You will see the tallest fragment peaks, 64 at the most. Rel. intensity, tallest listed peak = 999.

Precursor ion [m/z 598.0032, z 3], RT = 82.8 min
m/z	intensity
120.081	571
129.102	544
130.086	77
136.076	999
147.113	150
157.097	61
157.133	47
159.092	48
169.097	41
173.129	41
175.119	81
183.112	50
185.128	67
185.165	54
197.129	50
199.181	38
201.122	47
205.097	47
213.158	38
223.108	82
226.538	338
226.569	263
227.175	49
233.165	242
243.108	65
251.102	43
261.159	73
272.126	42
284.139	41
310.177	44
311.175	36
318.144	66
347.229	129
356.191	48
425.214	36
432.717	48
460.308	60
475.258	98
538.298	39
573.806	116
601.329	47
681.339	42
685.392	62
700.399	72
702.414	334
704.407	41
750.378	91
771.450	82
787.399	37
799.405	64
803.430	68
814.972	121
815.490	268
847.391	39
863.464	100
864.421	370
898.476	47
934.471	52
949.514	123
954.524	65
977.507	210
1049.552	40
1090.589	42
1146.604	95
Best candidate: YSTRIENLLNQLSLK (99%)
Modifications: none | Chemical formula: C79H134N22O25 | Monoisotopic mass: 1790.9890 Da | Intensity explained: 56% | Cleavages seen: 10 of 14 | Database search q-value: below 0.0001 | Protein match: Diguanylate cyclase (GGDEF) domain-containing protein (Ferpe_0273, H9UA71) | Location: 120-134 | Taxon: Fervidobacterium pennivorans | Neutral mass: 1790.988 Da
Assigned peaks: [(129.102, "y1-H2O+"), (130.086, "y1-NH3+"), (136.076, "imm. Y"), (147.113, "y1+"), (173.129, "LS-CO internal"), (183.112, "LS-H2O internal"), (199.181, "LL-CO internal"), (201.122, "LS internal"), (223.108, "a2+"), (227.175, "LL internal"), (243.108, "NQ internal"), (251.102, "b2+"), (311.175, "b5++"), (347.229, "y3+"), (356.191, "LNQ internal"), (432.717, "b7++"), (460.308, "y4+"), (685.392, "y6-NH3+"), (702.414, "y6+"), (750.378, "b6+"), (771.450, "y13++"), (814.972, "y14++"), (815.490, "y7+"), (847.391, "b7-NH3+"), (864.421, "b7+"), (949.514, "a8+"), (977.507, "b8+"), (1090.589, "b9+")]

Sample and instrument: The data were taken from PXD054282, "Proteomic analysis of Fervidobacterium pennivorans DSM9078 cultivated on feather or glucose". Material from Fervidobacterium pennivorans DSM 9078 was analysed. The study asks which enzymes the thermophilic anaerobe Fervidobacterium pennivorans DSM 9078 uses to degrade chicken feather keratin. Cells were grown with feather or glucose as the sole carbon source, and both the cellular proteome and the exoproteome were analysed by label-free shotgun proteomics. The sample: strain: DSM 9078; genome: CP003260. Peptides were produced with trypsin as the protease. What were the spectra measured on? Orbitrap Exploris 480.